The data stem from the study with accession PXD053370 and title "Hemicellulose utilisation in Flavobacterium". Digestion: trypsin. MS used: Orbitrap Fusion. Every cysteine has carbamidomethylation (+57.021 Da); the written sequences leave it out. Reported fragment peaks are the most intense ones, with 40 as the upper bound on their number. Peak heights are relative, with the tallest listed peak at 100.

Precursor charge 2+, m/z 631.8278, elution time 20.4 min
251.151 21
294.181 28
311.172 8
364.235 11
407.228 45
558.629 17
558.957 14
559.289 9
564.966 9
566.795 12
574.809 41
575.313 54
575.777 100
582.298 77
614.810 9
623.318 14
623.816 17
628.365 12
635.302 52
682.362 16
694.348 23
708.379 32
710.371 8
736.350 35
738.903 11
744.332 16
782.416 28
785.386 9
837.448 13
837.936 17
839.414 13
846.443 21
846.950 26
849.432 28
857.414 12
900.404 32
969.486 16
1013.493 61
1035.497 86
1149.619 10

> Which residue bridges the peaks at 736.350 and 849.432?
The step is 113.082; leucine or isoleucine (L/I) has residue mass 113.084 and matches it.

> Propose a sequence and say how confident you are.
VKGEITPEDFK
Est. probability: 90%

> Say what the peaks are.
294.18: y2, 582.30: y10(2+), 623.32: parent-17(2+), 623.82: parent-17(2+) isotope, 628.37: b6, 635.30: y5, 736.35: y6, 849.43: y7, 969.49: b9, 1035.50: y9

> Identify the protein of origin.
Dihydroxy-acid dehydratase (ilvD, A0AAC9D341, Flavobacterium anhuiense), residues 172 to 182.